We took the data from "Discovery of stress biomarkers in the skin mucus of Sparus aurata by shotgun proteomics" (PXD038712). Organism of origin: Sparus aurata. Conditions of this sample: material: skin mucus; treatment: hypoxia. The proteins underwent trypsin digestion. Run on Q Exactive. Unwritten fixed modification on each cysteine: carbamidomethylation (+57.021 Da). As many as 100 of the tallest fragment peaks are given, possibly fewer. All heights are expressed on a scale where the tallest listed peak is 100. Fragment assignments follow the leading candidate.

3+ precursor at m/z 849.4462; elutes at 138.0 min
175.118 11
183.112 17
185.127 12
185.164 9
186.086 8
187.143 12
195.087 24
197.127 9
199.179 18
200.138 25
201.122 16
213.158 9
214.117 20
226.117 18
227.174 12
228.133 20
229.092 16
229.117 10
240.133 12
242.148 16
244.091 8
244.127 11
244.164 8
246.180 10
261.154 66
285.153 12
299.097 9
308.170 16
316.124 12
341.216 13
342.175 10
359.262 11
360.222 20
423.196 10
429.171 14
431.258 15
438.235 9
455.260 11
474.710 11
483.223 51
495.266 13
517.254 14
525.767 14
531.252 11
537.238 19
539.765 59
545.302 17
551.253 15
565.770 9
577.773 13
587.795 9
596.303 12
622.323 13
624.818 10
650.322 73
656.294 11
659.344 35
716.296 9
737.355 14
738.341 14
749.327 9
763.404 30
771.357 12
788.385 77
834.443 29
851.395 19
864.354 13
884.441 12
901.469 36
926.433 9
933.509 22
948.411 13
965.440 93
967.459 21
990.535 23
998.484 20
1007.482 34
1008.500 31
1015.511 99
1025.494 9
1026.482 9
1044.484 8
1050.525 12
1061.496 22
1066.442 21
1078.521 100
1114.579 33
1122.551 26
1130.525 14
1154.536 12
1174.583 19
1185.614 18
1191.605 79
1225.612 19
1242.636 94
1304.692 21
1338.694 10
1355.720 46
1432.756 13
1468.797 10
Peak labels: 261.154 -> y2 +NK; 360.222 -> y3 +V; 431.258 -> y4 +A; 545.302 -> y5 +N; 659.344 -> y6 +N; 788.385 -> y7 +E; 901.469 -> y8 +I; 1015.511 -> y9 +N; 1114.579 -> y10 +V; 1185.614 -> y11 +A; 1242.636 -> y12 +G; 1355.720 -> y13 +I; 1468.797 -> y14 +L; 195.087 -> b2 +GH; 308.170 -> b3 +L; 423.196 -> b4 +D; 537.238 -> b5 +N; 650.322 -> b6 +I; 737.355 -> b7 +S; 851.395 -> b8 +N; 965.440 -> b9 +N; 483.223 -> b9++; 1078.521 -> b10 +L; 539.765 -> b10++; 1191.605 -> b11 +L; 596.303 -> b11++; 1304.692 -> b12 +I; 1432.756 -> b14 +GA; 244.127 -> y2-NH3; 771.357 -> y7-NH3; 884.441 -> y8-NH3; 998.484 -> y9-NH3; 1225.612 -> y12-NH3; 1338.694 -> y13-NH3; 948.411 -> b9-NH3; 474.710 -> b9-NH3++; 1061.496 -> b10-NH3; 531.252 -> b10-NH3++; 1174.583 -> b11-NH3; 587.795 -> b11-NH3++; 622.323 -> a6; 1050.525 -> a10; 183.112 -> int(IS-H2O); 186.086 -> int(NA); 199.179 -> int(LL-CO); 200.138 -> int(NI-CO); 201.122 -> int(IS); 214.117 -> int(VN); 227.174 -> int(LL); 228.133 -> int(NI); 229.092 -> int(NN); 229.117 -> int(LD); 242.148 -> int(IGA); 244.091 -> int(EN); 285.153 -> int(AVN); 316.124 -> int(SNN); 341.216 -> int(NLL); 342.175 -> int(NNL); 429.171 -> int(ENNA); 455.260 -> int(NNLL)
Proposed sequence: GHLDNISNNLLIGAVNIENNAVNK (very high)
Modified residues: none
Monoisotopic mass: 2545.3249 Da
Precursor mass error: -3.2 ppm
Bond coverage: 21 of 23
From protein: Aconitate hydratase, mitochondrial (ACO2, A0A671VX76)
Position in protein: 662-685
Taxon: Sparus aurata
Observed mass: 2545.317 Da
Order taken from the database: G1-H2, N23-K24